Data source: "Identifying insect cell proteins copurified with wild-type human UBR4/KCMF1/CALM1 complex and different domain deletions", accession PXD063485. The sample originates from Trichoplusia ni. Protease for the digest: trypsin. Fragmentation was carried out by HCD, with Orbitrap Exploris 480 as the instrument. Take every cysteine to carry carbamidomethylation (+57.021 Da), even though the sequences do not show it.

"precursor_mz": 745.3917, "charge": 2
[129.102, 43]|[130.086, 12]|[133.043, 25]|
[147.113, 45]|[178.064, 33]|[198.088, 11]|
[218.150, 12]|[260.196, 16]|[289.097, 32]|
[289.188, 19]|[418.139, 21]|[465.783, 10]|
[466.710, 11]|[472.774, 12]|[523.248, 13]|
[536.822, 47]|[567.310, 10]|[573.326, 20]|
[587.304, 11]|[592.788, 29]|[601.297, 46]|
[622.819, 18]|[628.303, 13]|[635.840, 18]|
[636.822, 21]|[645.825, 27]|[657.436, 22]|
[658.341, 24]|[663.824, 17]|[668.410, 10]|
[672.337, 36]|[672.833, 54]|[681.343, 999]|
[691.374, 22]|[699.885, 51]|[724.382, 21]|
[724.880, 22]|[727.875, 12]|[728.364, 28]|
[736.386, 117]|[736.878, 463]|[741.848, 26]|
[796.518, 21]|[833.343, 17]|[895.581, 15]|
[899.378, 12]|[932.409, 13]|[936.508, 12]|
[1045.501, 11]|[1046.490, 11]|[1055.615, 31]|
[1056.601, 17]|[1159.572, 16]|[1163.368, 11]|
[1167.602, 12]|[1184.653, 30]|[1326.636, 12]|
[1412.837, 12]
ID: CQECVRVIRAAK [99%]
Elemental formula: C60H108N22O18S2
Matched intensity: 45%
Protein: Ankyrin repeat domain-containing protein 17 isoform X1 (LOC113496677, A0A7E5VUF2)
Precursor neutral mass: 1488.769 Da
Fragment matches: 736.878 precursor-NH3++, 736.386 precursor-H2O++, 672.833 b11++ isotope, 536.822 y9++, 601.297 b9++, 147.113 y1, 129.102 y1-H2O, 672.337 b11++, 289.097 b2, 1055.615 y9-NH3, 1184.653 y10-NH3, 592.788 b9-NH3++, 133.043 a1, 657.436 y6, 796.518 y7-NH3, 418.139 b3, 636.822 b10++, 289.188 y3, 663.824 b11-NH3++, 833.343 b6, 895.581 y8-NH3, 523.248 b8++, 932.409 b7, 628.303 b10-NH3++, 1326.636 b11-NH3, 130.086 y1-NH3, 218.150 y2, 1045.501 b8, 466.710 b7++